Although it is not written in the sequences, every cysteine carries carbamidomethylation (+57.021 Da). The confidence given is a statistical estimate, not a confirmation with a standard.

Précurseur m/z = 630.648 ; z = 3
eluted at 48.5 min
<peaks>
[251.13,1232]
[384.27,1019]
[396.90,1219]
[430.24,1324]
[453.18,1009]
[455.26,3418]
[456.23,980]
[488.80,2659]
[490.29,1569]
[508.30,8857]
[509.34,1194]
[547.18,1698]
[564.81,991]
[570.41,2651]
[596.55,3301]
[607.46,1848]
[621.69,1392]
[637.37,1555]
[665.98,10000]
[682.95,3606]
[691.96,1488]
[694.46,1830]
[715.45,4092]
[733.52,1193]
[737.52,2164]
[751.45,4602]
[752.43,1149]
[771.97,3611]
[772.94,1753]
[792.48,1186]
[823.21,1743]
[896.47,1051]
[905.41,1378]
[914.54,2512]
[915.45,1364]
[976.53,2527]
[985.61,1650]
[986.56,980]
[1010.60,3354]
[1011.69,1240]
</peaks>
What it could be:
  KDMAM[Oxidation]QAIAYGSVYVAR [55%]
  KDM[Oxidation]AMQAIAYGSVYVAR [45%]
Neutral mass: 1888.922 Da
Peak annotations under the best match: 396.90: b7(2+) | 453.18: b8(2+) | 488.80: b9(2+) | 490.29: y4-H2O | 508.30: y4 | 509.34: y4 13C | 570.41: b10(2+) | 607.46: y5 | 682.95: b13-H2O(2+) | 691.96: b13(2+) | 694.46: y6 | 733.52: y7-H2O | 751.45: y7 | 752.43: y7 13C | 792.48: b7 | 823.21: b15(2+) | 905.41: b8 | 914.54: y8 | 915.45: y8 13C | 976.53: b9 | 985.61: y9 | 986.56: y9 13C

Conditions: Origin (species): Cutibacterium granulosum DSM 20700. The enzyme used for digestion was trypsin. The instrument was Orbitrap Fusion Lumos, and the fragmentation method was CID. Fragment tolerance: 0.5 m/z.